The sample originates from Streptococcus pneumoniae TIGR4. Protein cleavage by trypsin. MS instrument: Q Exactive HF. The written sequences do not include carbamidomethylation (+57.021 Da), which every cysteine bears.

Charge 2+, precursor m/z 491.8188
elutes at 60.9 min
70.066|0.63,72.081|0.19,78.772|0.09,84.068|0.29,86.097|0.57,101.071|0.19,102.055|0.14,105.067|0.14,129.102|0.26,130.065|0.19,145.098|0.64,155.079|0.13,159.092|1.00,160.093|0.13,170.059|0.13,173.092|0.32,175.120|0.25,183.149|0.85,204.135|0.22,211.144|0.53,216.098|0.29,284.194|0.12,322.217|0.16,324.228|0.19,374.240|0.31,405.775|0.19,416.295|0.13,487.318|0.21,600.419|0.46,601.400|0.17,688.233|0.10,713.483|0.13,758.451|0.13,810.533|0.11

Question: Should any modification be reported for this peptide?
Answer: No, nothing to report.

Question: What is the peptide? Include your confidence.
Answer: TAPIIIGIGK
Estimated confidence: very high

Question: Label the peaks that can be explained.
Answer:
ion	m/z
internal PI-CO	183.15
a(2)+	145.10
immonium P	70.07
immonium L/I	86.10
internal PI	211.14
y(6)+	600.42
b(2)+	173.09
y(4)+	374.24
y(1)-H2O+	129.10
y(2)+	204.14
y(5)+	487.32
internal PII	324.23
y(8)++	405.78
b(2)-H2O+	155.08
y(7)+	713.48
internal IIG	284.19
y(8)+	810.53

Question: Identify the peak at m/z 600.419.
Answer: The peak at m/z 600.419 is the ion y(6)+, which here means the last 6 residues (IIGIGK), charge 1+.

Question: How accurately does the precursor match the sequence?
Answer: The deviation from the calculated m/z of 491.8184 is +0.8 ppm.